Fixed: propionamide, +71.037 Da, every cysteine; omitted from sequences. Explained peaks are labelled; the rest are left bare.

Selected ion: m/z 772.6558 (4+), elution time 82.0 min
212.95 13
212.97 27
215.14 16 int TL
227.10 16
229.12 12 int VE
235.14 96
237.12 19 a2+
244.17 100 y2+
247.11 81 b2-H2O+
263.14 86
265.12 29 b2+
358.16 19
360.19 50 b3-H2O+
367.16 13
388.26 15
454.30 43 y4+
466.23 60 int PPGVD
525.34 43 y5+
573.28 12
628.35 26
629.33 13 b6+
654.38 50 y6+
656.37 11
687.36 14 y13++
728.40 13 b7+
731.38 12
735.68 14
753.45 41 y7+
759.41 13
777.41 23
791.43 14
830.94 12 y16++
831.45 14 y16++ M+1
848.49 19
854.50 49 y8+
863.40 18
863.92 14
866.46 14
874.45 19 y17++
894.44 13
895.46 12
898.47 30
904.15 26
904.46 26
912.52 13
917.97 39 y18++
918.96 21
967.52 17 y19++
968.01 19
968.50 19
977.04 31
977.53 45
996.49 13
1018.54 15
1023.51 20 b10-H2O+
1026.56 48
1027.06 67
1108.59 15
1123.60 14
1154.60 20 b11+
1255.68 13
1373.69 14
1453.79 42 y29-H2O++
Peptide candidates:
1. YTLPPGVDPTLVSSSLSPEGTLTVEAPLPK with a sodium ion in place of a proton (+21.982 Da); the site is not settled	0.40
Observed mass: 3086.594 Da

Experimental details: Taxon: Bos taurus. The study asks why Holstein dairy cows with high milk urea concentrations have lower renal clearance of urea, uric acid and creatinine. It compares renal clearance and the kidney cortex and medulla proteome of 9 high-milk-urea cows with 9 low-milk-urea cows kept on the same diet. Sample conditions: strain: German Holstein; material: kidney cortex and medulla; medium: total mixed ration, 15% crude protein. enzyme=trypsin. MS used: Q Exactive HF.